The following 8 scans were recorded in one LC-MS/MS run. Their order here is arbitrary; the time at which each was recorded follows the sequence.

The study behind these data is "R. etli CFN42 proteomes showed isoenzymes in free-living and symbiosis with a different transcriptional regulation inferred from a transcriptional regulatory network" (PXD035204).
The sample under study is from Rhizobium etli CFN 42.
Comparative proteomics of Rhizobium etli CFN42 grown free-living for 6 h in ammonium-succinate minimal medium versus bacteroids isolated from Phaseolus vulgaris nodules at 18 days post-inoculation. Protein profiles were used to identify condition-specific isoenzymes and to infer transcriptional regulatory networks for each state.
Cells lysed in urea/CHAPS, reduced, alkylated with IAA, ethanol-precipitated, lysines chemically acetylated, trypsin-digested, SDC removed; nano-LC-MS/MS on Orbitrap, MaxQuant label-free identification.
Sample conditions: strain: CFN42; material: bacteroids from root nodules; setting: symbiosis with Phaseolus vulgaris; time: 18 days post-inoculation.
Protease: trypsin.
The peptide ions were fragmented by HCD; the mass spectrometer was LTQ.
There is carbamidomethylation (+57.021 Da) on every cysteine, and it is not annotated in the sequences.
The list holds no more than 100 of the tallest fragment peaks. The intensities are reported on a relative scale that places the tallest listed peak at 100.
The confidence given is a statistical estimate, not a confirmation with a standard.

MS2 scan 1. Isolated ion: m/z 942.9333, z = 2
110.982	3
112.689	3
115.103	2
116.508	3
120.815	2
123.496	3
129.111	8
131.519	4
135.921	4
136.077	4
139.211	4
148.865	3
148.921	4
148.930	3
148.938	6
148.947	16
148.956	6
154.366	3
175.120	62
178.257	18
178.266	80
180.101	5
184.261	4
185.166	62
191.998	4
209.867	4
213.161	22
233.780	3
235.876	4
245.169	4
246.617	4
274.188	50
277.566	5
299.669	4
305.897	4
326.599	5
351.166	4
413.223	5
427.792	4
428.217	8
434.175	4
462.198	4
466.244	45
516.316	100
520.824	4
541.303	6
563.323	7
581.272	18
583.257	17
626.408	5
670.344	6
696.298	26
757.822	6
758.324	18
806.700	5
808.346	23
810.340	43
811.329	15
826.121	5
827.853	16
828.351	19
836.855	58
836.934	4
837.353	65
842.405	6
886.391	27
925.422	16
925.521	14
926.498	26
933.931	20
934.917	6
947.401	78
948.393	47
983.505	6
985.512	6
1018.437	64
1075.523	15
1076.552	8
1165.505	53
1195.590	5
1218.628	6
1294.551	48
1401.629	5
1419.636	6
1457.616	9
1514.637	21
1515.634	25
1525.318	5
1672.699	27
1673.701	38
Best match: IVGTGYEFAHNDDYQR (99%)
Fragment annotation: Y immonium 136.077; y1 175.120; a2 185.166; b2 213.161; y3 466.244; y4 581.272; y9^2+ 583.257; y5 696.298; y12^2+ 757.822; y13^2+ 808.346; y6 810.340; y14-18^2+ 827.853; y14-17^2+ 828.351; y14^2+ 836.855; y14^2+ iso1 837.353; y15^2+ 886.391; parent-18^2+ 933.931; y7 947.401; y8 1018.437; b10 1075.523; y9 1165.505; y10 1294.551; b13 1419.636; y11 1457.616; y12 1514.637; y12 iso1 1515.634; y14 1672.699; y14 iso1 1673.701
Elution time: 83.6 minutes

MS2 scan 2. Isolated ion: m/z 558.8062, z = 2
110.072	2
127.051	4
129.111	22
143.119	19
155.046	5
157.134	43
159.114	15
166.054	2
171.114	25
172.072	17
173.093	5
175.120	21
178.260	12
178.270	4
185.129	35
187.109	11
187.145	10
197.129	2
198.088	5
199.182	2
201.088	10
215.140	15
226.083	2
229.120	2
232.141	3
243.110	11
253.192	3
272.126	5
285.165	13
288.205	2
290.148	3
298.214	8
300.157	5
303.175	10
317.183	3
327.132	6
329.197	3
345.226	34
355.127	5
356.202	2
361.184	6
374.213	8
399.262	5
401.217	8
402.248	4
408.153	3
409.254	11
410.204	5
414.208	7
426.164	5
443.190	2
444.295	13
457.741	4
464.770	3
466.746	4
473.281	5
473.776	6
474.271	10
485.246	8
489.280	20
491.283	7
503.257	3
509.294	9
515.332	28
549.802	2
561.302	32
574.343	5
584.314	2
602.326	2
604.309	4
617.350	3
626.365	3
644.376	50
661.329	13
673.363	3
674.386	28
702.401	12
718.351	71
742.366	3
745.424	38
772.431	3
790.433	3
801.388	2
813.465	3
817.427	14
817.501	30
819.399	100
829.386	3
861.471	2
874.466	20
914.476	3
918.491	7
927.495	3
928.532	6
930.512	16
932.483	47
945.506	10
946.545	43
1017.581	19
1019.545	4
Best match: AIITGGDSGIGR (99%)
Fragment annotation: a2 157.134; y1 175.120; b2 185.129; y2 232.141; b3 298.214; y3 345.226; b4 399.262; y4 402.248; y9^2+ 410.204; y10-18^2+ 457.741; y10^2+ 466.746; y5 489.280; parent-18^2+ 549.802; y6 604.309; y7 661.329; y8 718.351; y9-18 801.388; y9 819.399; y10-18 914.476; y10 932.483
Probable co-eluting peptide: GNAEALSLADR (2+), giving b2 172.072; b3 243.110; y2 290.148; y3 361.184; b5 443.190; y4 474.271; y5 561.302; y6 674.386; y7 745.424; y8 874.466; y9 945.506
Elution time: 67.9 minutes

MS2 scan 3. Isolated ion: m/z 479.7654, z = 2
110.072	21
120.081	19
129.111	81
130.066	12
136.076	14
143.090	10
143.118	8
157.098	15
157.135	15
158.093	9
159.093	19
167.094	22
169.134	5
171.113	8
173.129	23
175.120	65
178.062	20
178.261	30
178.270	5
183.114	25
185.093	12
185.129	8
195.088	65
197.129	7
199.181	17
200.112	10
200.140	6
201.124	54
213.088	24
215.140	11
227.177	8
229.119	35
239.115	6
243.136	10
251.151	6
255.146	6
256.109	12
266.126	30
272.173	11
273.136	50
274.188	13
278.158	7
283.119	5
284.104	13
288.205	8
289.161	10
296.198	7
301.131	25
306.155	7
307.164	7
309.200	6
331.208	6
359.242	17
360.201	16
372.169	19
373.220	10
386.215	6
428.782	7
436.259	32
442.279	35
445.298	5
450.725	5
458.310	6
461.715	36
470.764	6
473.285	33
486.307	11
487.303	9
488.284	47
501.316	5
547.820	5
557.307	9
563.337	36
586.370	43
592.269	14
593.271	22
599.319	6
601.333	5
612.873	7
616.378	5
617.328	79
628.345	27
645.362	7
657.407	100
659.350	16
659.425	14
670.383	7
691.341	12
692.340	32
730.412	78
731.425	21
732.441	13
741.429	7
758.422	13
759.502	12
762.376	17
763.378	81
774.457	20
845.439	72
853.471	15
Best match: LDIEEAIR (99%)
Fragment annotation: y1-17 158.093; y1 175.120; a2 201.124; b2 229.119; y2 288.205; y3 359.242; parent-18^2+ 470.764; y4 488.284; y5-18 599.319; y5 617.328; y6 730.412; y7 845.439
Probable co-eluting peptide: NWALLANR (2+), giving y2 289.161; b2 301.131; y3 360.201; b3 372.169; y4 473.285; y5 586.370; y6 657.407
Elution time: 101.4 minutes

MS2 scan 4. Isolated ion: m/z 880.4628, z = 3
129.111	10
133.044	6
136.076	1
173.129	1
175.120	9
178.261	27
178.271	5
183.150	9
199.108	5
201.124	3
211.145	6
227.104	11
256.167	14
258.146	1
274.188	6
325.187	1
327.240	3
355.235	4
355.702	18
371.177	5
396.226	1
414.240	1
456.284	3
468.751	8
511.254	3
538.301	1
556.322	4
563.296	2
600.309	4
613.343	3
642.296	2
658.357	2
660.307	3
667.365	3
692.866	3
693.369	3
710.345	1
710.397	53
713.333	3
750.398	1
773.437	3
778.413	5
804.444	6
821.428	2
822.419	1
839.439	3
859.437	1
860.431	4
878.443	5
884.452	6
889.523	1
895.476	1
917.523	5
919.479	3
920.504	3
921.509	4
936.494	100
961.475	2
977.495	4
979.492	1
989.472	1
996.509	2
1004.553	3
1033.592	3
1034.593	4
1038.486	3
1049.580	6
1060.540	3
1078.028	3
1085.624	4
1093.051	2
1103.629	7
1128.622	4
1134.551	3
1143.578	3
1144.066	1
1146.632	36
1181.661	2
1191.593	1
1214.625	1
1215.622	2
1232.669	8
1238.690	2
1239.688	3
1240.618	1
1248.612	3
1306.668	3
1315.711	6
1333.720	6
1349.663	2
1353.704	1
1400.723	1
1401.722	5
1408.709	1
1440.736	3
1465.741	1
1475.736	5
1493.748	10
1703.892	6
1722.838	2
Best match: AAIVTGPGHISVETCPLPEPGPGQVR (99%)
Fragment annotation: C(cam) immonium 133.044; internal VT-28 173.129; y1 175.120; internal PL-28 183.150; internal PE-28 199.108; internal VT 201.124; internal PL 211.145; internal PE 227.104; b3 256.167; internal VTG 258.146; y2 274.188; a4 327.240; b4 355.235; y7^2+ 355.702; internal CPL 371.177; b5 456.284; y9^2+ 468.751; y5 556.322; y6 613.343; b14-18^2+ 658.357; y7-17 693.369; y7 710.397; b9 804.444; y8-18 821.428; y8-17 822.419; y8 839.439; a10 889.523; b10 917.523; y9-17 919.479; y9 936.494; b11 1004.553; y10 1049.580; b12-18 1085.624; b12 1103.629; y11-18 1128.622; y22-17^2+ 1134.551; y11 1146.632; b13 1232.669; y12 1306.668; b14-18 1315.711; b14 1333.720; b15-18 1475.736; b15 1493.748; b17 1703.892; y16 1722.838
Elution time: 121.4 minutes

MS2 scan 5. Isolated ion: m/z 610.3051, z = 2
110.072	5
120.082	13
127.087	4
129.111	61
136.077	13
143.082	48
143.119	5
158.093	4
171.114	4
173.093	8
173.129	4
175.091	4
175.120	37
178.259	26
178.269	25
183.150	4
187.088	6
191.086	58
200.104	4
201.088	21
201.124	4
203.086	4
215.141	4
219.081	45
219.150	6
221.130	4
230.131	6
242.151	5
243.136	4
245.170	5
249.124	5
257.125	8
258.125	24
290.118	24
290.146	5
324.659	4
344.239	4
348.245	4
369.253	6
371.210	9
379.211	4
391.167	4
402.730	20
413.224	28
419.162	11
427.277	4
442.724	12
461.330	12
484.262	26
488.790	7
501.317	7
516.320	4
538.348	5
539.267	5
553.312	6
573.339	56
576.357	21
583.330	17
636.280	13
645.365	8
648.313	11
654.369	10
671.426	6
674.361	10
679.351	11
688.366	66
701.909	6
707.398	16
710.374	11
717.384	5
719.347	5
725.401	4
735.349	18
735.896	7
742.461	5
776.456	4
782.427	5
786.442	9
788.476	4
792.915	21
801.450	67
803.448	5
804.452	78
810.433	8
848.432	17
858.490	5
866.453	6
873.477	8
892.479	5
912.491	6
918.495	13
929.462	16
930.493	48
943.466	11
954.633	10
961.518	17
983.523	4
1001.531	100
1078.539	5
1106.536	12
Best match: SMAELDGLLDR (99%)
Fragment annotation: y1-17 158.093; y1 175.120; a2 191.086; b2 219.081; b3 290.118; y2 290.146; a4 391.167; b4 419.162; y4 516.320; y5 573.339; y6 688.366; y7 801.450; y8-18 912.491; y8 930.493; y9-18 983.523; y9 1001.531
Elution time: 134.3 minutes

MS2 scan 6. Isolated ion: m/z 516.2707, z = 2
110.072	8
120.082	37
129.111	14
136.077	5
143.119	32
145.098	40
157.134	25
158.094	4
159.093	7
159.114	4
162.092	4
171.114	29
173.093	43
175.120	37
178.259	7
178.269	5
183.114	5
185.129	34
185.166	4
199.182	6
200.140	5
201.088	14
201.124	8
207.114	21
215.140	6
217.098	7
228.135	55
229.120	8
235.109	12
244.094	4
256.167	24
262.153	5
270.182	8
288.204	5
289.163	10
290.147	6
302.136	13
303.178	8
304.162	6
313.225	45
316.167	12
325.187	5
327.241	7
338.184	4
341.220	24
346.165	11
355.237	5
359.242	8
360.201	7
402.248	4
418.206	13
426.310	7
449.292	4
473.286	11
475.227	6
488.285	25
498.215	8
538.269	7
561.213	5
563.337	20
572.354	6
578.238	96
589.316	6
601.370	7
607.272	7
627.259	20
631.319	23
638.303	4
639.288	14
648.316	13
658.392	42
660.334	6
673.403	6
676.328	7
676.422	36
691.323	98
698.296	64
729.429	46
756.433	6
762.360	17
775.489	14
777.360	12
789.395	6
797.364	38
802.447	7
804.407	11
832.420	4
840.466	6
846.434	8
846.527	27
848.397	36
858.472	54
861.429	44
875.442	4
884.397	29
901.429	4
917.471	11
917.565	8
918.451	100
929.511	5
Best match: LGGLICNER (99%)
Fragment annotation: a2 143.119; y1-17 158.094; b2 171.114; y1 175.120; a3 200.140; b3 228.135; y2 304.162; a4 313.225; b4 341.220; y5^2+ 346.165; y3 418.206; y4-17 561.213; y4 578.238; y5 691.323; y6 804.407; y7 861.429; y8-17 901.429; y8 918.451
Probable co-eluting peptide: FSVAECYR (2+), giving b2 235.109; y2 338.184; y3 498.215; y4 627.259; y5 698.296; y6 797.364; y7 884.397
Elution time: 69.8 minutes

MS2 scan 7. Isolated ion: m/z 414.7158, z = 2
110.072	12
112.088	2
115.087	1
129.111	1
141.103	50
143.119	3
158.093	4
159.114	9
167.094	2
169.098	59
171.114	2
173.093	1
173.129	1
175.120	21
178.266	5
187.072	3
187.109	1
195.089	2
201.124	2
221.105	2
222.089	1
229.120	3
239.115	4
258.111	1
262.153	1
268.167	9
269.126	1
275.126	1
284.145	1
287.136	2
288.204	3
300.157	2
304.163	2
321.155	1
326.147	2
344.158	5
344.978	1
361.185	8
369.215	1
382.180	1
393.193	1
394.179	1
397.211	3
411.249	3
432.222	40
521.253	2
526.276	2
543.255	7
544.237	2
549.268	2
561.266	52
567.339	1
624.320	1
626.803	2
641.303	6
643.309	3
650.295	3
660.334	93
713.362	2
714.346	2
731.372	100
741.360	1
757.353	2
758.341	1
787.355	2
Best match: PAVEAGER (90%)
Fragment annotation: R-17 immonium 112.088; a2 141.103; internal AV-28 143.119; y1-17 158.093; b2 169.098; internal AV 171.114; y1 175.120; internal GE 187.072; internal VE-28 201.124; internal VE 229.120; internal EAG 258.111; b3 268.167; y2-17 287.136; internal AVE 300.157; y2 304.163; y3-17 344.158; y3 361.185; a4 369.215; b4 397.211; y4 432.222; y5-18 543.255; y5-17 544.237; y5 561.266; y6-17 643.309; y6 660.334; y7-18 713.362; y7-17 714.346; y7 731.372
Elution time: 28.6 minutes

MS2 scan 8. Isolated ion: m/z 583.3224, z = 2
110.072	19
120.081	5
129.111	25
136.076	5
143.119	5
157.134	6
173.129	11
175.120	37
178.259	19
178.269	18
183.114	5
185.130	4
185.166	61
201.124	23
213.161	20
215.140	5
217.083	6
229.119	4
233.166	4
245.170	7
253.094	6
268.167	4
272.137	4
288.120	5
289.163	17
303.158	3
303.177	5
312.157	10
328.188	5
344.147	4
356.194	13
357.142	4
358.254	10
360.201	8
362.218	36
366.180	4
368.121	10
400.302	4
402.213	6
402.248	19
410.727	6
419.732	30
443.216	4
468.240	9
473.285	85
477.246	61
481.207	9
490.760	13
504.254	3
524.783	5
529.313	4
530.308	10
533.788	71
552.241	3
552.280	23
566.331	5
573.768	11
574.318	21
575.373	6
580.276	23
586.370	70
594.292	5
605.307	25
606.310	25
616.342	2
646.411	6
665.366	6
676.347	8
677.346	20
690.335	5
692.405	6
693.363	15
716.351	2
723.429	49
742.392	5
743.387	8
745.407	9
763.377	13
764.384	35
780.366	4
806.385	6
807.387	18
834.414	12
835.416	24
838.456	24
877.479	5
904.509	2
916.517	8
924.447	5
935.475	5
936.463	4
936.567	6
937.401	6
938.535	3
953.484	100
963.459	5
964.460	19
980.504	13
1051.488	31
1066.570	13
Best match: VLDDHLAINR (99%)
Fragment annotation: H immonium 110.072; internal LA-28 157.134; y1 175.120; internal LA 185.130; a2 185.166; b2 213.161; internal LD 229.119; internal DH 253.094; y2-17 272.137; y2 289.163; b3 328.188; internal LDD 344.147; y6^2+ 362.218; internal DHL 366.180; internal DDH 368.121; y3 402.248; y7-18^2+ 410.727; y7^2+ 419.732; b4 443.216; y8-18^2+ 468.240; y4 473.285; y8^2+ 477.246; internal LDDH 481.207; y9-18^2+ 524.783; y9^2+ 533.788; a5 552.280; parent-18^2+ 574.318; b5 580.276; y5 586.370; a6 665.366; b6 693.363; y6 723.429; y7 838.456; b8 877.479; y8-18 935.475; y8-17 936.463; y8 953.484; y9 1066.570
Probable co-eluting peptide: ISEASAPFGER (2+), giving b2 201.124; y5 605.307; y6 676.347; y7 763.377; y8 834.414; y9 963.459
Elution time: 67.5 minutes